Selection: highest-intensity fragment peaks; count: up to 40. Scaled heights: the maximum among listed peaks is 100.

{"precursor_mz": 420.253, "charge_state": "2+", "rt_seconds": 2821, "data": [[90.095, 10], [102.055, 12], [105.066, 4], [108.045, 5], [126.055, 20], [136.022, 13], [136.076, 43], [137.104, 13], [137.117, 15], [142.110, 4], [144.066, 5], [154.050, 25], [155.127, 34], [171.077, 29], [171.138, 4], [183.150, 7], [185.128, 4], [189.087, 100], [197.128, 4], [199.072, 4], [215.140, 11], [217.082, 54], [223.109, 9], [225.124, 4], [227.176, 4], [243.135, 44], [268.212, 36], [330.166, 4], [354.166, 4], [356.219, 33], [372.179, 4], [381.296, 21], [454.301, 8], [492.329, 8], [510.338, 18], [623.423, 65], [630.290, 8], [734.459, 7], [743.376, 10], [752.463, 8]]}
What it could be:
  SELELLK[Label:13C(6)15N(2)]	tentative, 50%
  SELEILK[Label:13C(6)15N(2)]	tentative, 50%
Peak annotations for the leading candidate: 155.127: y(1), 268.212: y(2), 381.296: y(3), 510.338: y(4), 623.423: y(5), 752.463: y(6), 217.082: b(2), 330.166: b(3), 137.117: y(1)-H2O, 492.329: y(4)-H2O, 734.459: y(6)-H2O, 199.072: b(2)-H2O, 189.087: a(2), 215.140: EL-CO internal, 225.124: EL-H2O internal, 227.176: LL internal, 243.135: EL internal, 354.166: ELE-H2O internal, 356.219: LEL internal, 372.179: ELE internal, 102.055: Imm-E

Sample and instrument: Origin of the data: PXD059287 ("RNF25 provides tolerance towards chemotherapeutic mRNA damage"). The sample was prepared from Homo sapiens. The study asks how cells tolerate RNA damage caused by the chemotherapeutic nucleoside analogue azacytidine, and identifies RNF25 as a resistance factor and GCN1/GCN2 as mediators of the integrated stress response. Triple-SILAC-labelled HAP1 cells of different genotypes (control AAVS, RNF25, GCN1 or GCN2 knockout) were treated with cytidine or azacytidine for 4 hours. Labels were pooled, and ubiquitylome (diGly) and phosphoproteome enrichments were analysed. Conditions of this sample: strain: HAP1; material: cells; dose: 5 µM; time: 4 hours; extract: diGly (ubiquitin remnant) peptide enrichment. The digesting enzyme was trypsin. Note that the data were acquired on Q Exactive Plus with HCD fragmentation.